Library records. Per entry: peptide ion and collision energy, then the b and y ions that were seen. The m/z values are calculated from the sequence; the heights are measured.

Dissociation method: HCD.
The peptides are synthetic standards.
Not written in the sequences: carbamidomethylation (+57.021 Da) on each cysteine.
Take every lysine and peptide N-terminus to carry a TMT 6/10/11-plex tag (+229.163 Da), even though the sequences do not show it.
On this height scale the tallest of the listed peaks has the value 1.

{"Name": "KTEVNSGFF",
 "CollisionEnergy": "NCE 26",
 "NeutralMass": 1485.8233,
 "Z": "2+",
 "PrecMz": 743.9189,
 "ms2": [[166.086, 0.010, "y1"], [313.155, 0.040, "y2"], [458.797, 0.050, "b4++"], [515.818, 0.140, "b5++"], [559.335, 0.170, "b6++"], [587.428, 0.030, "b1"], [587.845, 0.510, "b7++"], [661.379, 1.000, "b8++"], [688.476, 0.010, "b2"], [817.518, 0.040, "b3"], [916.587, 0.070, "b4"], [1030.630, 0.060, "b5"], [1117.662, 0.020, "b6"], [1174.683, 0.080, "b7"], [1321.752, 0.010, "b8"]]}

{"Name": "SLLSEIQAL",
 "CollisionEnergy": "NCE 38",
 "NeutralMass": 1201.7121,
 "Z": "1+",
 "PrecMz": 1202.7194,
 "ms2": [[132.102, 0.010, "y1"], [317.202, 0.550, "b1"], [430.286, 0.750, "b2"], [543.370, 0.580, "b3"], [630.402, 0.540, "b4"], [759.445, 1.000, "b5"], [872.529, 0.220, "b6"], [1000.588, 0.120, "b7"], [1071.625, 0.030, "b8"]]}

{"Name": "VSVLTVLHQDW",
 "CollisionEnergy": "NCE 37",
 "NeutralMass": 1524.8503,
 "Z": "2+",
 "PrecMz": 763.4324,
 "ms2": [[205.097, 0.250, "y1"], [320.124, 0.090, "y2"], [329.239, 0.260, "b1"], [416.271, 0.220, "b2"], [448.183, 0.100, "y3"], [515.339, 0.410, "b3"], [539.845, 0.280, "b8++"], [585.242, 0.350, "y4"], [603.874, 0.220, "b9++"], [628.423, 0.510, "b4"], [661.388, 0.380, "b10++"], [698.326, 0.070, "y5"], [729.471, 1.000, "b5"], [797.394, 0.020, "y6"], [828.539, 0.900, "b6"], [898.442, 0.010, "y7"], [941.623, 0.870, "b7"], [1011.526, 0.010, "y8"], [1078.682, 0.030, "b8"]]}

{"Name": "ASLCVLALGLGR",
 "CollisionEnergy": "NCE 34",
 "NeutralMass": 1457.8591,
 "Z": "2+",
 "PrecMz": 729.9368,
 "ms2": [[175.119, 0.730, "y1"], [232.140, 0.150, "y2"], [301.207, 1.000, "b1"], [345.224, 0.120, "y3"], [388.239, 0.570, "b2"], [402.246, 0.250, "y4"], [501.323, 0.460, "b3"], [515.330, 0.180, "y5"], [586.367, 0.370, "y6"], [661.354, 0.460, "b4"], [699.451, 0.360, "y7"], [760.422, 0.780, "b5"], [798.520, 0.330, "y8"], [873.507, 0.750, "b6"], [944.544, 0.850, "b7"], [958.550, 0.570, "y9"], [1057.628, 0.430, "b8"], [1071.634, 0.380, "y10"], [1114.649, 0.260, "b9"], [1158.666, 0.910, "y11"], [1227.733, 0.190, "b10"], [1284.755, 0.140, "b11"]]}

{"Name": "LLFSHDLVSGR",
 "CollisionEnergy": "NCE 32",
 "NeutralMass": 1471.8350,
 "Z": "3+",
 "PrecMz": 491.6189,
 "ms2": [[175.119, 0.070, "y1"], [232.140, 0.030, "y2"], [319.172, 0.240, "y3"], [343.254, 0.120, "b1"], [392.209, 0.310, "y7++"], [414.252, 0.170, "b5++"], [418.241, 0.430, "y4"], [435.725, 0.030, "y8++"], [456.338, 0.300, "b2"], [471.766, 1.000, "b6++"], [509.259, 0.020, "y9++"], [528.308, 0.170, "b7++"], [531.325, 0.640, "y5"], [565.801, 0.030, "y10++"], [577.842, 0.030, "b8++"], [603.407, 0.390, "b3"], [646.352, 0.920, "y6"], [649.869, 0.010, "b10++"], [690.439, 0.750, "b4"], [783.411, 0.100, "y7"], [827.498, 0.010, "b5"], [870.443, 0.060, "y8"], [942.525, 0.010, "b6"]]}

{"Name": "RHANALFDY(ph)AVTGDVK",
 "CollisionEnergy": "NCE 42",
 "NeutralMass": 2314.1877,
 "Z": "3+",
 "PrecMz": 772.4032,
 "ms2": [[262.169, 0.030, "b2++"], [297.687, 0.040, "b3++"], [354.709, 0.220, "b4++"], [376.276, 0.710, "y1"], [386.271, 0.120, "b1"], [390.227, 0.320, "b5++"], [424.258, 0.030, "y6++"], [446.769, 0.300, "b6++"], [475.344, 0.520, "y2"], [520.304, 0.110, "b7++"], [523.330, 0.030, "b2"], [577.817, 1.000, "b8++"], [590.371, 0.080, "y3"], [594.367, 0.040, "b3"], [647.393, 0.240, "y4"], [699.332, 0.220, "b9++"], [708.410, 0.060, "b4"], [734.850, 0.080, "b10++"], [748.440, 0.310, "y5"], [779.447, 0.080, "b5"], [847.509, 0.100, "y6"], [892.531, 0.050, "b6"], [1154.627, 0.070, "b8"]]}

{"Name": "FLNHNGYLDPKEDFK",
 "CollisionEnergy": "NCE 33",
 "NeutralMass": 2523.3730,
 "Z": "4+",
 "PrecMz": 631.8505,
 "ms2": [[371.216, 0.160, "b4++"], [376.276, 0.040, "y1"], [377.239, 0.020, "b1"], [407.913, 0.010, "y6+++"], [428.237, 0.190, "b5++"], [456.748, 0.170, "b6++"], [490.323, 0.030, "b2"], [523.344, 0.080, "y2"], [538.280, 0.070, "b7++"], [562.839, 0.010, "y5++"], [594.822, 0.020, "b8++"], [595.326, 0.020, "y11+++"], [604.366, 0.240, "b3"], [611.366, 1.000, "y6++"], [638.371, 0.020, "y3"], [641.012, 0.020, "y12+++"], [652.335, 0.110, "b9++"], [668.019, 0.010, "b13+++"], [668.879, 0.150, "y7++"], [725.421, 0.160, "y8++"], [741.424, 0.040, "b4"], [767.414, 0.010, "y4"], [806.953, 0.040, "y9++"], [835.464, 0.140, "y10++"], [892.485, 0.060, "y11++"]]}